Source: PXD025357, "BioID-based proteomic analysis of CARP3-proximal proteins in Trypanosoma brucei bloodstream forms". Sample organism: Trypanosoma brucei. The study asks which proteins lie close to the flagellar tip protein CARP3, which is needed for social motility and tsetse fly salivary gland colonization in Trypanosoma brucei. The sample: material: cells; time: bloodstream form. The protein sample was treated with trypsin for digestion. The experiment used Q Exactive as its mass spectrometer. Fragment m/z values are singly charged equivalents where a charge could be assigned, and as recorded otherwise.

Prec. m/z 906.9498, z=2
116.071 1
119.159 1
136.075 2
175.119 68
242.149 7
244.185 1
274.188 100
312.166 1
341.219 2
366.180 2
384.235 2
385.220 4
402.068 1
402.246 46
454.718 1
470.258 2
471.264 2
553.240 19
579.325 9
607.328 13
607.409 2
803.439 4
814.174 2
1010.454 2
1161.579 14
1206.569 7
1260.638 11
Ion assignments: y_1+ 175.119, b_2+ 242.149, y_2+ 274.188, b_3+ 341.219, y_3-H2O+ 384.235, y_3-NH3+ 385.220, y_3+ 402.246, b_4+ 470.258, y_4+ 553.240, a_5+ 579.325, b_5+ 607.328, b_7+ 803.439, y_8+ 1010.454, b_10+ 1161.579, y_10+ 1206.569, b_11+ 1260.638
Best hit: LQVEHPVTEQVC[+47.9847]QVR, strong
Mods: trioxidation on C12; Molecular formula: C75H125N23O27S; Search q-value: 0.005; Source protein: 3-methylcrotonyl-CoA carboxylase, putative (Tb08.10K10.840, Q57YQ4); Position in protein: 304-318; Stretches of unproven order: L1-Q2, P6-V7, T8-Q10